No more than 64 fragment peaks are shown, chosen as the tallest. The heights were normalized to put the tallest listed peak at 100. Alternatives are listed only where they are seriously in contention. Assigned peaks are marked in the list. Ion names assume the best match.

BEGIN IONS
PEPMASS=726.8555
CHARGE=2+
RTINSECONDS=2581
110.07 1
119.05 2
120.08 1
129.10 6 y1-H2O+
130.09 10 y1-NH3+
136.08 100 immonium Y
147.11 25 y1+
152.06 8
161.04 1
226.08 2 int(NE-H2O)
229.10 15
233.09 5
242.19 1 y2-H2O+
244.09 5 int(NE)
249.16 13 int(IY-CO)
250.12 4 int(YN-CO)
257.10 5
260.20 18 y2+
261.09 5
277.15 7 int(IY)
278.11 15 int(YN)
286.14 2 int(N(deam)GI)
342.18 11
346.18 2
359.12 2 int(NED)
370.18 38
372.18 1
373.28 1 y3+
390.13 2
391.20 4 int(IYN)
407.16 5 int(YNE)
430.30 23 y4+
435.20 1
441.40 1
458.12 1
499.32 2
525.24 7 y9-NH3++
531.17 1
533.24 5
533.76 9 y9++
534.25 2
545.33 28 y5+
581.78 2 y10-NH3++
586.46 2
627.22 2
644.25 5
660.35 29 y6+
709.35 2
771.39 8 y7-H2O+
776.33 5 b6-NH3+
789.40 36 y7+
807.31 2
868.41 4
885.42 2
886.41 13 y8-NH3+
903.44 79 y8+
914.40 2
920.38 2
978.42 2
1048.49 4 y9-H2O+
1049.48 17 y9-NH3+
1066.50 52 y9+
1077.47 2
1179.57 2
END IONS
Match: C(cam)IIYNEDN(deam)GIIK, probability 0.99
Mods: carbamidomethylation on C1 and deamidation on N8 | Molecular formula: C63H101N15O22S | Precursor mass error: -0.1 ppm | Matched intensity: 79% | Protein: Large ribosomal subunit protein uL4 (RPL4, P36578) | Position in protein: 208-219 | Organism: Homo sapiens

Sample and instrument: The biological material was derived from Homo sapiens. Conditions of this sample: run type: fraction series; strain: MHCC97H; material: cells; health: hepatocellular carcinoma; method: Q Exactive, data-dependent LC-MS/MS; fraction: fraction 2. The experiment used HCD for fragmentation.